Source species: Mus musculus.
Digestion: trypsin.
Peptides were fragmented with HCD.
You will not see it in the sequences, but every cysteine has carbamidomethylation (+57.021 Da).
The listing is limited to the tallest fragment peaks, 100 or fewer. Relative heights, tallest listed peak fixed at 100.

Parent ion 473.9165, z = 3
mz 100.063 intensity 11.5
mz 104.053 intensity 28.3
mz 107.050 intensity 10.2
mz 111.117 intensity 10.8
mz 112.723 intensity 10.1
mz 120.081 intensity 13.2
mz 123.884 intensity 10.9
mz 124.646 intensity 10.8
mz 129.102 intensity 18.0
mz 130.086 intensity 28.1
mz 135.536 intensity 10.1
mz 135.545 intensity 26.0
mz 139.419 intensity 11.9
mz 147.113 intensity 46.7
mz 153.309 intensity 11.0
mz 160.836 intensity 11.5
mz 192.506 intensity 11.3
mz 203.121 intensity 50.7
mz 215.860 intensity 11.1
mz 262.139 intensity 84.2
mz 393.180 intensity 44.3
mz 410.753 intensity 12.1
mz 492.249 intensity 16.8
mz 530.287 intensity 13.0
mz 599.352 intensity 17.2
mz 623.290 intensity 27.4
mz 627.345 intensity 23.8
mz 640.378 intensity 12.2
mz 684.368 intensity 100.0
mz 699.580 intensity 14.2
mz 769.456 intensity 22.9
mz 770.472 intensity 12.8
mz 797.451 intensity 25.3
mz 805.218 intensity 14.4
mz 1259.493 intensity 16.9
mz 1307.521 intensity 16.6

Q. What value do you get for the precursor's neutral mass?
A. Result 1418.728 Da; calc: (m/z − 1.00728) × 3.

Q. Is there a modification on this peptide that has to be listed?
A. No, there is none to report.

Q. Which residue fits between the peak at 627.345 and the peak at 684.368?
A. The peaks are 57.023 apart, matching glycine (G) with residue mass 57.021.

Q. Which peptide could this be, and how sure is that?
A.
#1 LIRDEGLMVMDK [0.99]

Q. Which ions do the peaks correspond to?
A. 147.113: y1 +K; 262.139: y2 +D; 393.180: y3 +M; 492.249: y4 +V; 623.290: y5 +M; 627.345: b5; 684.368: b6 +G; 797.451: b7 +L; 129.102: y1-H2O; 130.086: y1-NH3; 599.352: a5; 769.456: a7; 104.053: Imm-M

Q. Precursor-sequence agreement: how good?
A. Error +1.1 ppm vs. calculated m/z 473.9160.

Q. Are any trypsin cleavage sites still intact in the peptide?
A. n = 1; after R3.

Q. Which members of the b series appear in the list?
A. b5, b6 and b7.